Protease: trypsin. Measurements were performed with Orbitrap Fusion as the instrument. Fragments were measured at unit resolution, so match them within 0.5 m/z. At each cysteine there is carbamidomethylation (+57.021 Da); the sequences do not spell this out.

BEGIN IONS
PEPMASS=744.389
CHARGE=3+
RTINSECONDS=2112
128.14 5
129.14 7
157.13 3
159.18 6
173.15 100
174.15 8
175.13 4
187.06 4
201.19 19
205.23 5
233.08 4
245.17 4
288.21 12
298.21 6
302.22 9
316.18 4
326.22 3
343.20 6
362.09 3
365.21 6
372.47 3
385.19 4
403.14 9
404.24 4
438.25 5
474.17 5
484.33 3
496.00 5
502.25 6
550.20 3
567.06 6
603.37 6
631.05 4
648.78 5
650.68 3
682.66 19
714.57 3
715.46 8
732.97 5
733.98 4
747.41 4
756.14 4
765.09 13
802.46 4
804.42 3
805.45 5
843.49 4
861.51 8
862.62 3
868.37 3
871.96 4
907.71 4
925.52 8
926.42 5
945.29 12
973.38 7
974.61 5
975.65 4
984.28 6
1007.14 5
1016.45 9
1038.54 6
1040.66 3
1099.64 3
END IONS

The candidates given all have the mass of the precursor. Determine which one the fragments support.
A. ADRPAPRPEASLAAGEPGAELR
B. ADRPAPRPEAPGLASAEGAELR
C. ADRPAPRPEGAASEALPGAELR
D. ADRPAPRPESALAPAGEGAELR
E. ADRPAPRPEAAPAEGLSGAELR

E, ADRPAPRPEAAPAEGLSGAELR. Ion types: b and y; matched: 12 for A, 12 for B, 11 for C, 14 for D and 19 for E.

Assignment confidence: 99%
Explained peaks:
y20^3 682.66
y2 288.21
y19^2 945.29
b14^2 715.46
b8 861.51
a2 159.18
b3 343.20
b11^2 567.06
y8 802.46
b2 187.06
b7-NH3 747.41
b8-H2O 843.49
y1-H2O 157.13
y11 1099.64
b8 isotope 862.62